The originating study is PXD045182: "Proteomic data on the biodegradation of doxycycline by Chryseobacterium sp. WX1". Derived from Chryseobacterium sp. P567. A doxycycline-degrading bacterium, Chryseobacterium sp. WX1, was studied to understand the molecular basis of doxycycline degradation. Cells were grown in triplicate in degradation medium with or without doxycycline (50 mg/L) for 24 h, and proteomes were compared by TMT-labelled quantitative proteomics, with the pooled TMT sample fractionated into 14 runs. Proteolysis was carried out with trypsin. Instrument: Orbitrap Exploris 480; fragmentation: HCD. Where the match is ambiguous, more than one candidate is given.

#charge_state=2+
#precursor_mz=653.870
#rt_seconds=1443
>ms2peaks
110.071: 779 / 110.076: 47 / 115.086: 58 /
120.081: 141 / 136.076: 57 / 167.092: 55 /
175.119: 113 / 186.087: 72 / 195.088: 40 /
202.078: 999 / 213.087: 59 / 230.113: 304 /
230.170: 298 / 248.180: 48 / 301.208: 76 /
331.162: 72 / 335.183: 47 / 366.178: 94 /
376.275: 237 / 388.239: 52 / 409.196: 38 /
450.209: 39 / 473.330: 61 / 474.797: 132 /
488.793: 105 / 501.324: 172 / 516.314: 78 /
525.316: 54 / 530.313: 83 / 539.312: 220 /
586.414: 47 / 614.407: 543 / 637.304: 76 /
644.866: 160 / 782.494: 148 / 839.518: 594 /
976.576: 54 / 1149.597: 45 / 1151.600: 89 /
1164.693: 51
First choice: [TMT6plex]-ASILPAGHTPN (very strong)
Formula: C55[13C]4H96N15[15N]O17 | Cleavages seen: 8 of 10 | Neutral mass: 1305.725 Da
Explained peaks:
- imm(H), 110.07
- internal GH-CO, 167.09
- internal GH, 195.09
- y2-NH3, 213.09
- y2, 230.11
- cleaved tag, 230.17
- b1, 301.21
- y3, 331.16
- b2, 388.24
- y4-H2O, 450.21
- a3, 473.33
- b8++, 488.79
- b3, 501.32
- b9-H2O++, 530.31
- b9++, 539.31
- a4, 586.41
- b4, 614.41
- precursor-H2O++, 644.87
- b6, 782.49
- b7, 839.52
- b8, 976.58